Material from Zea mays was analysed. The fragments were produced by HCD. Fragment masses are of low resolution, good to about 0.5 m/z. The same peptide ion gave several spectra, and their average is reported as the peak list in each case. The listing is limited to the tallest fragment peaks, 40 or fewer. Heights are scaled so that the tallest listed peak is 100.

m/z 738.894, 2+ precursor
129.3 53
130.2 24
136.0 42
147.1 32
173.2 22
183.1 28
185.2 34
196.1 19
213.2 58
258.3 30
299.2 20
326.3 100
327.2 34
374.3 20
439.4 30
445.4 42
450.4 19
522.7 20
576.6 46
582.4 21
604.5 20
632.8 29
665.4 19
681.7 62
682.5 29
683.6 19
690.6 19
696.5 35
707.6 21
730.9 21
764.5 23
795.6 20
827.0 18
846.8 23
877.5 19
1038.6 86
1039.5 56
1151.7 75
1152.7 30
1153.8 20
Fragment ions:
y1 +K 147.1
y3 +VQ 374.3
y4 +A 445.4
y5 +H 582.4
y6 +N 696.5
y7 +V 795.6
y9 +DQ 1038.6
y10 +I 1151.7
y10++ 576.6
y12++ +PI 681.7
b2 +DP 213.2
b3 +I 326.3
b4 +I 439.4
y2-NH3 258.3
b2-NH3 196.1
b6-NH3 665.4
b7-NH3 764.5
b8-H2O 877.5
a2 185.2
y9 13C 1039.5
y10 13C 1152.7
First choice: DPIIDQVNHAVQK (0.99)
PTMs: none
Calculated mass: 1475.7732 Da
Share of listed intensity explained: 64%
Stretches of unproven order: D5-Q6, V11-Q12